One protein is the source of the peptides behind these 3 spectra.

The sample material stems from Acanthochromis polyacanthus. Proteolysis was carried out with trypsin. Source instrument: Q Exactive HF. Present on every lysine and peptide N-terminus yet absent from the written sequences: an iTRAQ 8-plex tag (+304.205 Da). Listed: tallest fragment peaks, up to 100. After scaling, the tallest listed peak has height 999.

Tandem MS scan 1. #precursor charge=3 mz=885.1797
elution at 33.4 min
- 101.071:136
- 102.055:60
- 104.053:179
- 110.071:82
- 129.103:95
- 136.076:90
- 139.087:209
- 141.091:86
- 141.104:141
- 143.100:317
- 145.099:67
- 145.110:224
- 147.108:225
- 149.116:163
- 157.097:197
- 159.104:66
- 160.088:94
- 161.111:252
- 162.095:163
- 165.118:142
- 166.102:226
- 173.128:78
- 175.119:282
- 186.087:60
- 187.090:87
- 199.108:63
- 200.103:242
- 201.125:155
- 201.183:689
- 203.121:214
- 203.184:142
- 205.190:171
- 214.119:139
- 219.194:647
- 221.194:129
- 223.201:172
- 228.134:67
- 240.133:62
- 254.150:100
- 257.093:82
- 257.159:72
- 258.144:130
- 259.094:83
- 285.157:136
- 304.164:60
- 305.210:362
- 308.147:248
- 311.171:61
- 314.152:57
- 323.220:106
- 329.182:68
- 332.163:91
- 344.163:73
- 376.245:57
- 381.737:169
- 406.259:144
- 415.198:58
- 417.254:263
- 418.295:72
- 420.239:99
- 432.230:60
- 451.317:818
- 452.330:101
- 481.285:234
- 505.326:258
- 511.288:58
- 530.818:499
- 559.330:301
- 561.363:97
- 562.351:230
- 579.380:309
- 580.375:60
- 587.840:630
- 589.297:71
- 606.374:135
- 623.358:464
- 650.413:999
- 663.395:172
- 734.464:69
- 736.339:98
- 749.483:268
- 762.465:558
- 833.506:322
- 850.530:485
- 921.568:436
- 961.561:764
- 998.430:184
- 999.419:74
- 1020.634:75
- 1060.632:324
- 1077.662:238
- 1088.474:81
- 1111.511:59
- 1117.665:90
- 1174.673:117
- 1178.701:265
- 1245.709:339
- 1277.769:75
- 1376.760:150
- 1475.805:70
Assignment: TVTGVAQVGGAMVTGVATVAQK (0.99)
Interpreted peaks: 101.071 [immonium Q], 104.053 [immonium M], 129.103 [internal-GV-CO], 157.097 [internal-GV], 173.128 [internal-VT-CO], 186.087 [internal-GGA], 200.103 [internal-AQ], 201.125 [internal-VT], 214.119 [internal-VGG], 228.134 [internal-QV], 240.133 [internal-VTG-H2O], 258.144 [internal-VTG], 285.157 [internal-QVG], 305.210 [intact tag], 314.152 [internal-MVT-H2O], 329.182 [internal-TGVA], 332.163 [internal-MVT], 406.259 [b1], 417.254 [y5-NH3++], 451.317 [y1], 505.326 [b2], 530.818 [y8-NH3++], 561.363 [y2-H2O], 562.351 [y2-NH3], 579.380 [y2], 606.374 [b3], 650.413 [y3], 663.395 [b4], 749.483 [y4], 762.465 [b5], 833.506 [b6], 850.530 [y5], 921.568 [y6], 961.561 [b7], 1020.634 [y7], 1060.632 [b8], 1077.662 [y8], 1117.665 [b9], 1174.673 [b10], 1178.701 [y9], 1245.709 [b11], 1277.769 [y10], 1376.760 [b12], 1475.805 [b13]

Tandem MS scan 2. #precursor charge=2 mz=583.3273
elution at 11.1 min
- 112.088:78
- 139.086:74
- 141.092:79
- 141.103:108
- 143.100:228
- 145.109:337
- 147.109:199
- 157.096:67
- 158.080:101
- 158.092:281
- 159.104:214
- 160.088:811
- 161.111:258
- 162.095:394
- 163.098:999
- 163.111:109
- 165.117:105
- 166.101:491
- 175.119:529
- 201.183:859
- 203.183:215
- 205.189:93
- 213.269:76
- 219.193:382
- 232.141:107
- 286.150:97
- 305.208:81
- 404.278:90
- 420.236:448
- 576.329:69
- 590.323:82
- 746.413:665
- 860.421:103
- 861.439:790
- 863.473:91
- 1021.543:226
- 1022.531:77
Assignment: DGVSTVAGR (0.99)
Interpreted peaks: 112.088 [immonium R-NH3], 158.092 [y1-NH3], 175.119 [y1], 232.141 [y2], 286.150 [y3-NH3], 420.236 [b1], 576.329 [b3], 590.323 [y6], 746.413 [y8], 863.473 [b6]

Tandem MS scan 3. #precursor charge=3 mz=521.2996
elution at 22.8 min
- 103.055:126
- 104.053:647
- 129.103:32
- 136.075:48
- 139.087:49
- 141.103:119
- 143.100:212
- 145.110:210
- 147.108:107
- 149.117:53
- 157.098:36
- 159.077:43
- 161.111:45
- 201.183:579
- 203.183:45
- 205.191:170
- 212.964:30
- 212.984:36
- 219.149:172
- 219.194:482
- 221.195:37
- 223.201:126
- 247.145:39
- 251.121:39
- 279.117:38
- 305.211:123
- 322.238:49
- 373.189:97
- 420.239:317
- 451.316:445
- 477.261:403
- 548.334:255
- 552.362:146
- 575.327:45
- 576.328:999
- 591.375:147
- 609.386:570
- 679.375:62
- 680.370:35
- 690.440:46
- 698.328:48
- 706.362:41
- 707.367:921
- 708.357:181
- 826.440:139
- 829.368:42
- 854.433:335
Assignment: DGVMFVGTK (0.99)
Interpreted peaks: 104.053 [immonium M], 129.103 [internal-GV-CO], 157.098 [internal-GV], 159.077 [internal-GT], 219.149 [internal-FV-CO], 247.145 [internal-FV], 251.121 [internal-MF-CO], 279.117 [internal-MF], 305.211 [intact tag], 420.239 [b1], 451.316 [y1], 477.261 [b2], 548.334 [a3], 552.362 [y2], 576.328 [b3], 591.375 [y3-H2O], 609.386 [y3], 679.375 [a4], 690.440 [y4-H2O], 707.367 [b4], 826.440 [a5], 854.433 [b5]

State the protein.
Synuclein alpha (A0A3Q1FHS4).

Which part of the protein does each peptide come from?
DGVMFVGTK (35-43), DGVSTVAGR (46-54), TVTGVAQVGGAMVTGVATVAQK (55-76).

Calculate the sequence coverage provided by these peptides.
Coverage by residue: 40 of 127 (31%).